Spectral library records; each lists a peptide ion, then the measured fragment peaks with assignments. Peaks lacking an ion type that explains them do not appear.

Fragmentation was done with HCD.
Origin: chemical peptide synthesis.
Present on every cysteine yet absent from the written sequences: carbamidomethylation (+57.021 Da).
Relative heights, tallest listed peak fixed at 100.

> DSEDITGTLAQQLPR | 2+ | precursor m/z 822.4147
203.07 4 b2
272.17 61 y2
314.10 9 b3-H2O
332.11 9 b3
385.25 20 y3
429.12 6 b4-H2O
447.14 57 b4
513.31 16 y4
532.22 19 a5
542.21 8 b5-H2O
560.22 29 b5
641.37 29 y5
643.25 10 b6-H2O
661.27 20 b6
712.41 48 y6
718.28 4 b7
801.32 11 b8-H2O
813.41 24 prec-H2O++
819.33 10 b8
825.49 27 y7
914.41 14 b9-H2O
926.54 18 y8
932.42 8 b9
966.54 4 y9-NH3
983.56 73 y9
985.44 4 b10-H2O
1003.46 8 b10
1066.60 8 y10-H2O
1067.59 7 y10-NH3
1084.61 100 y10
1197.69 8 y11
1259.56 7 b12
1312.73 7 y12
1354.65 5 b13-H2O
1372.65 14 b13
Confidence: confident, 99%

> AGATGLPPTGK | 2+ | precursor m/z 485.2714
147.11 6 y1
200.10 17 b3
283.14 9 b4-H2O
301.15 16 b4
358.17 7 b5
385.72 12 y8++
402.23 8 y4
421.24 10 y9++
443.26 14 a6
453.24 19 b6-H2O
471.26 28 b6
476.27 81 prec-H2O++
499.29 100 y5
612.37 10 y6
669.39 55 y7
770.44 27 y8
Confidence: confident, 99%

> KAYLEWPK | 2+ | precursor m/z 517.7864
129.10 100 y1-H2O
130.09 9 y1-NH3
136.08 8 immonium Y
147.11 19 y1
159.09 10 immonium W
182.13 4 b2-H2O
183.11 9 b2-NH3
200.14 8 b2
226.15 16 y2-H2O
244.17 68 y2
249.16 4 YL-CO internal
277.15 5 YL internal
346.17 5 b3-NH3
348.19 7 AYL internal
363.20 4 b3
406.20 12 YLE internal
430.24 25 y3
476.29 4 b4
477.23 15 AYLE internal
508.78 9 prec-H2O++
509.27 39 prec-NH3++
559.28 10 y4
588.30 6 b5-NH3
592.28 7 YLEW internal
605.33 10 b5
672.37 17 y5
763.42 5 a6
791.40 19 b6
835.43 54 y6
906.47 61 y7
Confidence: confident, 99%